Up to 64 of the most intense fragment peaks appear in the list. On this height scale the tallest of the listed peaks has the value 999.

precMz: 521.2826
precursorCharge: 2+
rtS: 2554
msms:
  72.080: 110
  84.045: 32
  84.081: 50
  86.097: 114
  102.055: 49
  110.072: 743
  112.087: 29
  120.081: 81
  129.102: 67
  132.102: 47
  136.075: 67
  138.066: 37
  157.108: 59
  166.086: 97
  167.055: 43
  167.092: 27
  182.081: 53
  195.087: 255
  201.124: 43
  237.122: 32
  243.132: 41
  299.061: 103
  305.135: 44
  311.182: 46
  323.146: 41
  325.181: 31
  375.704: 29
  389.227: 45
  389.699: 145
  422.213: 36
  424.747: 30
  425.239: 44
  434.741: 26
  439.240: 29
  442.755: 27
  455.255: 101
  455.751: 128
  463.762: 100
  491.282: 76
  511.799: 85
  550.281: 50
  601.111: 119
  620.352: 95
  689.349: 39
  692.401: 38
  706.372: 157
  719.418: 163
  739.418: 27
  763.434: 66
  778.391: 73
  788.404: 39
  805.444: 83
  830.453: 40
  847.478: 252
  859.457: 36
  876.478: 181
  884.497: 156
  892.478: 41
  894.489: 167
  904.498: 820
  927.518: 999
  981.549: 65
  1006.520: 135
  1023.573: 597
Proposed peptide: HGQVQRVAF
Match confidence: very strong
Modified residues: none; Chemical formula: C46H72N16O12; Monoisotopic mass: 1040.5516 Da; Mass error: -0.9 ppm; Intensity explained: 44%; From protein: Ribosome biogenesis protein BOP1 (BOP1, Q14137); Species: Homo sapiens; Observed mass: 1040.551 Da
Annotation:
immonium V	72.080
immonium Q-NH3	84.045
immonium H	110.072
immonium R-NH3	112.087
immonium F	120.081
y1+	166.086
a2+	167.092
b2+	195.087
y2+	237.122
b3-H2O+	305.135
b3+	323.146
b4+	422.213
y5+	620.352
b6-NH3+	689.349
b6+	706.372
y6+	719.418
b7+	805.444
y7-NH3+	830.453
y7+	847.478
b8-NH3+	859.457
b8+	876.478
y8+	904.498

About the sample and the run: Sample species: Homo sapiens. The sample: extract: MHC class I immunoprecipitated peptides. The peptides under study were measured in the absence of a protease digestion step. The peptides were measured on orbitrap.